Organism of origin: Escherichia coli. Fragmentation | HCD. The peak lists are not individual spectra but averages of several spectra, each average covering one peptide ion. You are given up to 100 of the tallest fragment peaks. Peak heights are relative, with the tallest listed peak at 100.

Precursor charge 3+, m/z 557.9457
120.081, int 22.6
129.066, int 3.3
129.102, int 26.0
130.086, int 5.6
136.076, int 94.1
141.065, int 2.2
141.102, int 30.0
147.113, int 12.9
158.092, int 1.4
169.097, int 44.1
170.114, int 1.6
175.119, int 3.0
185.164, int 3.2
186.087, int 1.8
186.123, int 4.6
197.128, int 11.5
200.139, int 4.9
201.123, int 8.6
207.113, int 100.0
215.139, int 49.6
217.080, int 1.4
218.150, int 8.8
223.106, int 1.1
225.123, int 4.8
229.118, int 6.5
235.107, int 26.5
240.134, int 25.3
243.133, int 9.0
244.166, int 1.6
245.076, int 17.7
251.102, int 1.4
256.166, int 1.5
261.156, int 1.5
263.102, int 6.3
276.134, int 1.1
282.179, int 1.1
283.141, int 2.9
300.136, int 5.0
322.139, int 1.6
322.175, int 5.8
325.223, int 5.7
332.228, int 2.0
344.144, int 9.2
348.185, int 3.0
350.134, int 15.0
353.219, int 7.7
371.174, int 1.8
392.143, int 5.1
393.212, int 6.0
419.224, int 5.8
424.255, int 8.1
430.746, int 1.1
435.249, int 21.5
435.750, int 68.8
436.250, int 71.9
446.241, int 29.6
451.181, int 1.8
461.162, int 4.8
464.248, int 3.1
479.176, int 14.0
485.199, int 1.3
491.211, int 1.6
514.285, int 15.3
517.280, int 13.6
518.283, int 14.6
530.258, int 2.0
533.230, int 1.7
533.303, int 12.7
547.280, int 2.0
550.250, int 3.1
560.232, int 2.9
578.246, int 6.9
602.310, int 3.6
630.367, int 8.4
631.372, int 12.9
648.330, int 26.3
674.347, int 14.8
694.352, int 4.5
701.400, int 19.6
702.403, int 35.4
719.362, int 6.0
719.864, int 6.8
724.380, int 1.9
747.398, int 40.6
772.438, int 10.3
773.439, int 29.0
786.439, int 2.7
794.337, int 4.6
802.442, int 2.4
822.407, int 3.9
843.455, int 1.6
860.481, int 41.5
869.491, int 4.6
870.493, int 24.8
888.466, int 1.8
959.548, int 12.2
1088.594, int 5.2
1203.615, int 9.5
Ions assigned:
147.113	y1
332.228	y3
533.303	y5
648.330	y6
747.398	y7
860.481	y8
430.746	y8++
959.548	y9
1088.594	y10
1203.615	y11
602.310	y11++
719.362	y13++
235.107	b2
322.139	b3
129.102	y1-H2O
130.086	y1-NH3
843.455	y8-NH3
794.337	b7-H2O
207.113	a2
344.144	internal-DEV
350.134	internal-SFD
392.143	internal-FDE
479.176	internal-SFDE
491.211	internal-FDEV
120.081	immonium F
136.076	immonium Y
719.864	y13++ isotope
Possible sequences: {"AYSFDEVIVDSNGKK": "99%"}
Formula: C74H114N18O26
Calculated mass: 1670.8152 Da
Backbone bonds with an ion: 11 of 14
Protein: Uncharacterized protein YdjY (ydjY, P76220)
Position in protein: 140-154
Species: Escherichia coli
Order not shown by the fragments: A1-Y2, S11-N12, G13-K14